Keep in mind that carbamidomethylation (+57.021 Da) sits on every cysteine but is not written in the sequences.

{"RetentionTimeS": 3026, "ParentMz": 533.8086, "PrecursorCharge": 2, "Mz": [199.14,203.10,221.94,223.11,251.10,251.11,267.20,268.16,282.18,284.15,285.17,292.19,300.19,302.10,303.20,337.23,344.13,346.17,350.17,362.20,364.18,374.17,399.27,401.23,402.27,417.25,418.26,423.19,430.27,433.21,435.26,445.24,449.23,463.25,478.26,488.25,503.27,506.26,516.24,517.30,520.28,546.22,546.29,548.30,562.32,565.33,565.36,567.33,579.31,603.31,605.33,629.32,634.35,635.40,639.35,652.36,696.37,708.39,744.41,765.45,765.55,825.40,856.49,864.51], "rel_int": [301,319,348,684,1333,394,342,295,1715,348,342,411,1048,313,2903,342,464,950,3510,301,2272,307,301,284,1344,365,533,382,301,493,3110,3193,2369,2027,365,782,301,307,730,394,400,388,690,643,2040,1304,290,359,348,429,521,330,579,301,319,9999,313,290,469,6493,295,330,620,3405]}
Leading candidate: TTVISYVVGK 99%
Modifications: none | Precursor error: -4.1 ppm | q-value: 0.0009 | Measured neutral mass: 1065.603 Da
Assignments: b2+ = 203.10, int(VIS-H2O) = 282.18, b3-H2O+ = 284.15, int(VIS) = 300.19, y3+ = 303.20, int(ISY-H2O) = 346.17, int(SYV) = 350.17, int(ISY) = 364.18, y4+ = 402.27, int(SYVV) = 449.23, int(VISY) = 463.25, y5-NH3+ = 548.30, y5+ = 565.33, y6-H2O+ = 634.35, y6+ = 652.36, y7+ = 765.45, y8+ = 864.51

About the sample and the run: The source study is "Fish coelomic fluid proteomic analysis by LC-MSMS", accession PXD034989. Peptides were generated by digestion with trypsin. The mass spectrometer used for acquisition was timsTOF Pro.